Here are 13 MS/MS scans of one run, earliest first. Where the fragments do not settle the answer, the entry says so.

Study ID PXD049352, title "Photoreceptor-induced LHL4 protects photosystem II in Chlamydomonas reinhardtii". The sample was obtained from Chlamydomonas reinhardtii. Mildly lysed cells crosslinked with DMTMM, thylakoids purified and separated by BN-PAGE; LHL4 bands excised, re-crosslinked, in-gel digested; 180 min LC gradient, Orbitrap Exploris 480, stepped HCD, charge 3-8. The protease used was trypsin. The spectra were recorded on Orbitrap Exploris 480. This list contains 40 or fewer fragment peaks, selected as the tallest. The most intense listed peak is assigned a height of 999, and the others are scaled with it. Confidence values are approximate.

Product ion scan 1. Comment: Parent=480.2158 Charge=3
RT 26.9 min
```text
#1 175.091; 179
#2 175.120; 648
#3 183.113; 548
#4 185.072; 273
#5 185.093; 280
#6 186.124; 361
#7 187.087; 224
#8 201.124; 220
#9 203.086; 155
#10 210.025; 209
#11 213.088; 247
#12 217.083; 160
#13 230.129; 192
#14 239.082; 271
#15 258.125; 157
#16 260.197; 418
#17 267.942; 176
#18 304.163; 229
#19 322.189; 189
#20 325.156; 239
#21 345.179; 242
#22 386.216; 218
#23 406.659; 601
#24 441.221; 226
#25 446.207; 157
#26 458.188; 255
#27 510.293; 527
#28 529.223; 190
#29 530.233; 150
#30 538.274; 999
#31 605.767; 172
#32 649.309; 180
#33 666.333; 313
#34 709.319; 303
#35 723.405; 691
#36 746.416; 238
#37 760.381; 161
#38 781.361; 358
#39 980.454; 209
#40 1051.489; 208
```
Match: EVDEEKEEEFR
P(correct): 90%
Runners-up: nothing close
Explained peaks:
175.12	y_1 +R
322.19	y_2 +F
709.32	y_5 +EEE
605.77	y_9^2
201.12	a_2
Likely interfering peptide: AWMAAQDQPHER/3 at m/z 480.55, with b_2 258.13, y_2 304.16, y_3 441.22, y_4 538.27, y_5 666.33, y_6 781.36, y_8 980.45, y_9 1051.49

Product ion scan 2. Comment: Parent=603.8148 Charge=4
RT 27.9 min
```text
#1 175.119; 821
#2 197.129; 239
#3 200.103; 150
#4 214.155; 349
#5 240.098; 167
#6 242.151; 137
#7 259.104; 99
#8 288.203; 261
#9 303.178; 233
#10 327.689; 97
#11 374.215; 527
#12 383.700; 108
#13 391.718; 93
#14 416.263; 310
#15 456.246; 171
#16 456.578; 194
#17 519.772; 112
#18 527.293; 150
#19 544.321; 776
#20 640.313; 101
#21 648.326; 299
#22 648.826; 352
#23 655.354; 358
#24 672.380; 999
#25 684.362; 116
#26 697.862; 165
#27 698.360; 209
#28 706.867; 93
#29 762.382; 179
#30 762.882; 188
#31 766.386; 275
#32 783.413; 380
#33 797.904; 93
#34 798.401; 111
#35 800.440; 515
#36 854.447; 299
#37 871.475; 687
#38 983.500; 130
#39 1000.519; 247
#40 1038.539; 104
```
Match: QLADAQRSGKSGNVEAQQQQLR
P(correct): 90%
Runners-up: nothing close
Explained peaks:
175.12	y_1 +R
288.20	y_2 +L
416.26	y_3 +Q
544.32	y_4 +Q
672.38	y_5 +Q
800.44	y_6 +Q
871.48	y_7 +A
1000.52	y_8 +E
242.15	b_2 +QL
783.41	b_7
706.87	b_14^2
527.29	y_4-NH3
655.35	y_5-NH3
854.45	y_7-NH3
983.50	y_8-NH3
766.39	b_7-NH3
383.70	b_7-NH3^2
1038.54	b_10-NH3
519.77	b_10-NH3^2
648.33	b_13-H2O^2
648.83	b_13-NH3^2
697.86	b_14-H2O^2
698.36	b_14-NH3^2
762.38	b_15-H2O^2
762.88	b_15-NH3^2
797.90	b_16-H2O^2
798.40	b_16-NH3^2
214.16	a_2
200.10	int(AQ)
259.10	int(SGN)

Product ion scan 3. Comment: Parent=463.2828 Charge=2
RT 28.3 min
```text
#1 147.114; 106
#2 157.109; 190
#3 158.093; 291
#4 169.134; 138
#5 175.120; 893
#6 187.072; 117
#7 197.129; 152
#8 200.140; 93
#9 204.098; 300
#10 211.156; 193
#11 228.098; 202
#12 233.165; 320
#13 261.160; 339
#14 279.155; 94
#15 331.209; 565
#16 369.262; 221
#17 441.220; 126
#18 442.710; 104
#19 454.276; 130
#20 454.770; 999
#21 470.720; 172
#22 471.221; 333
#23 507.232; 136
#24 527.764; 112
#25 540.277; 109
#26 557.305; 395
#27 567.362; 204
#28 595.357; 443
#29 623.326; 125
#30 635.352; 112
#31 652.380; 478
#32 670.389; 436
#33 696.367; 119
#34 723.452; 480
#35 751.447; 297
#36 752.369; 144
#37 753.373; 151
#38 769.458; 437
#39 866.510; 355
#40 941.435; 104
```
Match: RVLPEGVR
P(correct): 99%
Runners-up: nothing close
Explained peaks:
175.12	y_1 +R
331.21	y_3 +GV
557.31	y_5 +PE
279.16	y_5^2
670.39	y_6 +L
769.46	y_7 +V
369.26	b_3 +RVL
595.36	b_5 +PE
652.38	b_6 +G
751.45	b_7 +V
157.11	y_1-H2O
158.09	y_1-NH3
540.28	y_5-NH3
635.35	b_6-NH3
567.36	a_5
723.45	a_7
454.28	precursor-H2O^2
454.77	precursor-NH3^2
187.07	int(EG)

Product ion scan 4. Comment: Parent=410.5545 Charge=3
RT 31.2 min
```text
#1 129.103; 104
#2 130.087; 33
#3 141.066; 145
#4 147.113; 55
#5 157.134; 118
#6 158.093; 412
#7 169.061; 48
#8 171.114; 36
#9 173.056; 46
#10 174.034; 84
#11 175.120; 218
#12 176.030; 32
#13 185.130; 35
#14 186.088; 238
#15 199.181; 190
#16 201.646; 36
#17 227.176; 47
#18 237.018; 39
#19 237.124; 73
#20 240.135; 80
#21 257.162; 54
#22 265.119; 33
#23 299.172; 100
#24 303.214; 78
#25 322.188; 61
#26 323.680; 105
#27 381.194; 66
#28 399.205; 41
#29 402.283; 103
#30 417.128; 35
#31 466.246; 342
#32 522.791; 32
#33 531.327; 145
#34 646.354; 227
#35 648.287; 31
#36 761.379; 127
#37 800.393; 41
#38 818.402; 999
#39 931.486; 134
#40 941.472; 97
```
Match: NAIIGDDEVKR
P(correct): 99%
Runners-up: nothing close
Explained peaks:
175.12	y_1 +R
303.21	y_2 +K
402.28	y_3 +V
201.65	y_3^2
531.33	y_4 +E
646.35	y_5 +D
323.68	y_5^2
761.38	y_6 +D
381.19	y_6^2
818.40	y_7 +G
931.49	y_8 +I
466.25	y_8^2
522.79	y_9^2 +I
186.09	b_2 +NA
299.17	b_3 +I
257.16	y_4-H2O^2
800.39	y_7-H2O
169.06	b_2-NH3
158.09	a_2
157.13	int(AI-CO)
171.11	int(IG)
173.06	int(GD)
185.13	int(AI)
199.18	int(II-CO)
227.18	int(II)
417.13	int(GDDE)

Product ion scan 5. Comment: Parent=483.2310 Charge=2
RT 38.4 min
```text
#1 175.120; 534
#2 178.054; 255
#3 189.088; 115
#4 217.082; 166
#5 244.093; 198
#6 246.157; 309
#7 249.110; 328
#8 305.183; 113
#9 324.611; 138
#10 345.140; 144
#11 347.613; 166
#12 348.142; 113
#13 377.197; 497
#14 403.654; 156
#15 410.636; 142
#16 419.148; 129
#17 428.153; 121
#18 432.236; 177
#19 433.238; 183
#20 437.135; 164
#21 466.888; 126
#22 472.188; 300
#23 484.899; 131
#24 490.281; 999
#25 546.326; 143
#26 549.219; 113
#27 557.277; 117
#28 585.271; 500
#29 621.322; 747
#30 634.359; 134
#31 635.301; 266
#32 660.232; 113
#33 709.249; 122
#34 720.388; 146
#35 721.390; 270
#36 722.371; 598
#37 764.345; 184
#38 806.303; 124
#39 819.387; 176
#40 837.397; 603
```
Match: GADTMIMAR
P(correct): 99%
Runners-up: nothing close
Explained peaks:
175.12	y_1 +R
246.16	y_2 +A
377.20	y_3 +M
490.28	y_4 +I
621.32	y_5 +M
722.37	y_6 +T
837.40	y_7 +D
244.09	b_3 +GAD
345.14	b_4 +T
819.39	y_7-H2O
189.09	int(DT-CO)
217.08	int(DT)

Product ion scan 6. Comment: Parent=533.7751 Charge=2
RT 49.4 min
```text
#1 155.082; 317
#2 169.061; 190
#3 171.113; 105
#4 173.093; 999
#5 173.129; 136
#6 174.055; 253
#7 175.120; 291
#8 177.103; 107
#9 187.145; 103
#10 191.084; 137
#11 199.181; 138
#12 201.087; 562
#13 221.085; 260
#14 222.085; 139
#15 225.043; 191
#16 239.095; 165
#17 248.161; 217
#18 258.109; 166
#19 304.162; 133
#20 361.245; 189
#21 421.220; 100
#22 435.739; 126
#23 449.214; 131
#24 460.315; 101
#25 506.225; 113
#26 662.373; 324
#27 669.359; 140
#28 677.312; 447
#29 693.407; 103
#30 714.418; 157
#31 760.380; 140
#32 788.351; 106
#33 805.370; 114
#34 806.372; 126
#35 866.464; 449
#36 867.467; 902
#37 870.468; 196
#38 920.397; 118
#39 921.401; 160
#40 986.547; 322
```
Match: AEGFSDVITK
P(correct): 99%
Runners-up: nothing close
Explained peaks:
248.16	y_2 +TK
361.25	y_3 +I
460.32	y_4 +V
662.37	y_6 +SD
866.46	y_8 +GF
201.09	b_2 +AE
258.11	b_3 +G
173.09	a_2

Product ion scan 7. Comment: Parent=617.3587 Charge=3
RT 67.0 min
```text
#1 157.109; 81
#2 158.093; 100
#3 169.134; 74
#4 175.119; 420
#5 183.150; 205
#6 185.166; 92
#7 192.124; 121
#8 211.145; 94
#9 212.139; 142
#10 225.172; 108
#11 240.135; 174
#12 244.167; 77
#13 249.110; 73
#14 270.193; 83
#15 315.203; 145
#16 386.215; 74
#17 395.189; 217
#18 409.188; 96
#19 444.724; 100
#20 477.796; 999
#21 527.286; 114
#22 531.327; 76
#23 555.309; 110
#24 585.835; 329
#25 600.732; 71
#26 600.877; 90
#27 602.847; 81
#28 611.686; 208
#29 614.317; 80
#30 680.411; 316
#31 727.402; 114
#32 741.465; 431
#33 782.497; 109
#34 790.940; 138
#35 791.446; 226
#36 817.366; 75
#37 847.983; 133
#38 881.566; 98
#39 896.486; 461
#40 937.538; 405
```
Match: RLPVVDTDGRPLGLVSR
P(correct): 90%
Runners-up: nothing close
Explained peaks:
175.12	y_1 +R
531.33	y_5
741.47	y_7 +PL
477.80	y_9^2 +GR
585.84	y_11^2 +TD
790.94	y_15^2
270.19	b_2 +RL
680.41	b_6
896.49	b_8 +TD
555.31	b_10^2 +GR
157.11	y_1-H2O
158.09	y_1-NH3
611.69	precursor-NH3^3
183.15	int(LP-CO)
211.15	int(LP)
791.45	y_15^2+i

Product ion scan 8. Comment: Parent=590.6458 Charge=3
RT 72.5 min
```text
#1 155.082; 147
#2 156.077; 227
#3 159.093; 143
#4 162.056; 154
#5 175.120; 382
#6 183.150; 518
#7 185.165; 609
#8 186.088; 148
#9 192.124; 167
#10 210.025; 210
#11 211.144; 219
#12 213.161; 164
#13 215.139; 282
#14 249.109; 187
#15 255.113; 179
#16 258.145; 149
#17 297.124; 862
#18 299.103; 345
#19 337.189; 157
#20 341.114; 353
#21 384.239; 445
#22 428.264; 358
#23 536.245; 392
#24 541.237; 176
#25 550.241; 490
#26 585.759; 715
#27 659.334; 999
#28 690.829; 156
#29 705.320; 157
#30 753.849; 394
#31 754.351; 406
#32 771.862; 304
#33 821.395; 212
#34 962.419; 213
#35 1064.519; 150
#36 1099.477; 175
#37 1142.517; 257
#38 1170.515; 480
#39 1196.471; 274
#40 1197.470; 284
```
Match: ELPLPGVGSVGAMSGDRK
P(correct): 60%
Runners-up: nothing close
Explained peaks:
821.40	y_8
1064.52	y_11 +GSV
659.33	y_14^2 +PGV
215.14	a_2

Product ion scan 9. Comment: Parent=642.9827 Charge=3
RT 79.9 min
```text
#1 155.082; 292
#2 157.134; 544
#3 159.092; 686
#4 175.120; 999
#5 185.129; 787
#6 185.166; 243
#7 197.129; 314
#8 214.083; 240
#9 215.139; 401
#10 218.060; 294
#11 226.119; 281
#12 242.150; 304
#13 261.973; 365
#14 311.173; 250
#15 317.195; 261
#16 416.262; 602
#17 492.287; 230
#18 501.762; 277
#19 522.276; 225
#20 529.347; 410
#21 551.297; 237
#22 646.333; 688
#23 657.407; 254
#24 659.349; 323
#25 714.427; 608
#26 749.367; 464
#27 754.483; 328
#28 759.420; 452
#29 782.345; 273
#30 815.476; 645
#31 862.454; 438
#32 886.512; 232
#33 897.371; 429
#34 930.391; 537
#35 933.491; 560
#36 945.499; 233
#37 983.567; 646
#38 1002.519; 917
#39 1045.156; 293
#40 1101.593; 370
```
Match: GC[Carbamidomethyl]SFYTLDPATGQIVAAR
P(correct): 99%
Runners-up: nothing close
Explained peaks:
175.12	y_1 +R
317.20	y_3 +AA
416.26	y_4 +V
529.35	y_5 +I
657.41	y_6 +Q
714.43	y_7 +G
815.48	y_8 +T
886.51	y_9 +A
983.57	y_10 +P
492.29	y_10^2
218.06	b_2 +GC[Carbamidomethyl]
242.15	int(VAA)

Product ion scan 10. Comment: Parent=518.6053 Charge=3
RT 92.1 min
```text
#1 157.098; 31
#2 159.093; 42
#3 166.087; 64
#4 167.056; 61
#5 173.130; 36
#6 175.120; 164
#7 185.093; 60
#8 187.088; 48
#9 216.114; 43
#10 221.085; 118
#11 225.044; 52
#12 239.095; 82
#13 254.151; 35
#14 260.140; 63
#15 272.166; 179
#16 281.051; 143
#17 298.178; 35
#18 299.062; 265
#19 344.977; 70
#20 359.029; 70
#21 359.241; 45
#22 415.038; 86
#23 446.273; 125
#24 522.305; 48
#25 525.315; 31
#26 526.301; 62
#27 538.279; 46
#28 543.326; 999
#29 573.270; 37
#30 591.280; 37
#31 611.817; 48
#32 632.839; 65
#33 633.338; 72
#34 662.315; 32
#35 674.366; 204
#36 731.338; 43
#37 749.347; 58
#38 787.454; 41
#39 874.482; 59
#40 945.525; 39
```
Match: SGYSTLASLMPSIAR
P(correct): 99%
Runners-up: nothing close
Explained peaks:
175.12	y_1 +R
359.24	y_3 +IA
446.27	y_4 +S
543.33	y_5 +P
272.17	y_5^2
674.37	y_6 +M
787.45	y_7 +L
874.48	y_8 +S
945.53	y_9 +A
525.32	y_5-H2O
526.30	y_5-NH3
591.28	b_6-H2O
662.32	b_7-H2O
749.35	b_8-H2O
157.10	int(PS-CO)
185.09	int(PS)
298.18	int(PSI)

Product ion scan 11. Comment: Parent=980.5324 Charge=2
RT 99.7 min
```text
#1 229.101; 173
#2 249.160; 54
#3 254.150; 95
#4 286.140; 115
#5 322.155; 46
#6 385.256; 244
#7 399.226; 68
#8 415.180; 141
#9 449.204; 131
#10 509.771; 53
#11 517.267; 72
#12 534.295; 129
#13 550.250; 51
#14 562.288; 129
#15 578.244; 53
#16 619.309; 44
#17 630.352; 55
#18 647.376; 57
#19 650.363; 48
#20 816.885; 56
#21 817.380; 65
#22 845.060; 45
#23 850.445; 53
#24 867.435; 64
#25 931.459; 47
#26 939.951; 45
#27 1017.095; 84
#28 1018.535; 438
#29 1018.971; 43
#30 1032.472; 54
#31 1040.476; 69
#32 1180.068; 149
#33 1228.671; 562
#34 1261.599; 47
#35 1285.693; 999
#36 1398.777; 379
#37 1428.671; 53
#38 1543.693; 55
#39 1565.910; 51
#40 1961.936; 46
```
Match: YLDGLLGPLPAAEAVYAAR
P(correct): 90%
Runners-up: nothing close
Explained peaks:
650.36	y_6
850.45	y_8 +AE
1018.54	y_10 +PA
509.77	y_10^2
1228.67	y_12 +PL
1285.69	y_13 +G
1398.78	y_14 +L
449.20	b_4
562.29	b_5 +L
249.16	a_2
534.30	a_5
286.14	int(LDG)
399.23	int(LDGL)

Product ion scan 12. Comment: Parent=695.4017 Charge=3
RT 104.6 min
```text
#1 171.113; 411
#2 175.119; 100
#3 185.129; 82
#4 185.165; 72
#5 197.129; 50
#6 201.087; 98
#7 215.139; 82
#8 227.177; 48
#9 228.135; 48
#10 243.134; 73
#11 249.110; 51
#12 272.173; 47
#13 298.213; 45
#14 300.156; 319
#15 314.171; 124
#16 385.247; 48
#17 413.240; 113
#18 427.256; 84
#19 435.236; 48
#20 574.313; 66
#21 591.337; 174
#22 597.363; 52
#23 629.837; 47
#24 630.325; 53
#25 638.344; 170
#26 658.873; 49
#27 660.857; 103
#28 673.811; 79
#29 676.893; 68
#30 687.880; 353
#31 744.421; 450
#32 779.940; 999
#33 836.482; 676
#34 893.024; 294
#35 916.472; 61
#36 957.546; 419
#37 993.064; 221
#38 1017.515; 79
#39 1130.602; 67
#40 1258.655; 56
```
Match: VAELLALVQLTGLGDRYPR
P(correct): 99%
Runners-up: nothing close
Explained peaks:
175.12	y_1 +R
272.17	y_2 +P
435.24	y_3 +Y
591.34	y_4 +R
574.31	y_10^2
638.34	y_11^2 +Q
687.88	y_12^2 +V
744.42	y_13^2 +L
779.94	y_14^2 +A
836.48	y_15^2 +L
893.02	y_16^2 +L
957.55	y_17^2 +E
993.06	y_18^2 +A
171.11	b_2 +VA
300.16	b_3 +E
413.24	b_4 +L
597.36	b_6 +LA
916.47	y_8-NH3
1017.52	y_9-NH3
1130.60	y_10-NH3
1258.66	y_11-NH3
629.84	y_11-NH3^2
385.25	a_4
185.13	int(LA)
197.13	int(LT-H2O)
201.09	int(AE)
215.14	int(LT)
227.18	int(LL)
228.14	int(VQ)
243.13	int(EL)
298.21	int(LLA)
314.17	int(AEL)
427.26	int(AELL)

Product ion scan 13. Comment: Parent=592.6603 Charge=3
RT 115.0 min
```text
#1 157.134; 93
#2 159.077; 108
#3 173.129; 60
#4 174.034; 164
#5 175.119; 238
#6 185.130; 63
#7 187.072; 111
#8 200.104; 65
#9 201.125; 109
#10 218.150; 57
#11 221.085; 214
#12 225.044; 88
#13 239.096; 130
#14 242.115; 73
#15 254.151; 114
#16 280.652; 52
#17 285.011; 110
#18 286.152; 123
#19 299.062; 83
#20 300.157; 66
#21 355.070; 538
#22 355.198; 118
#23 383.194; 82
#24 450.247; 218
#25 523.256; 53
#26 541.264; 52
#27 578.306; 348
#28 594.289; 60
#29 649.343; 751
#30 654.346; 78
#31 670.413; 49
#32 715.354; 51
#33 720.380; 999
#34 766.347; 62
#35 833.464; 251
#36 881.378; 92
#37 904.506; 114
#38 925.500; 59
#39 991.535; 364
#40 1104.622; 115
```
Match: ADLTASLLSALAAQFQR
P(correct): 99%
Runners-up: nothing close
Explained peaks:
175.12	y_1 +R
450.25	y_3 +FQ
578.31	y_4 +Q
649.34	y_5 +A
720.38	y_6 +A
833.46	y_7 +L
904.51	y_8 +A
991.54	y_9 +S
1104.62	y_10 +L
187.07	b_2 +AD
300.16	b_3 +L
286.15	y_2-NH3
383.19	b_4-H2O
541.26	b_6-H2O
654.35	b_7-H2O
925.50	b_10-H2O
159.08	a_2
157.13	int(AL-CO)
173.13	int(SL-CO)
185.13	int(AL)
200.10	int(AQ)
201.13	int(SL)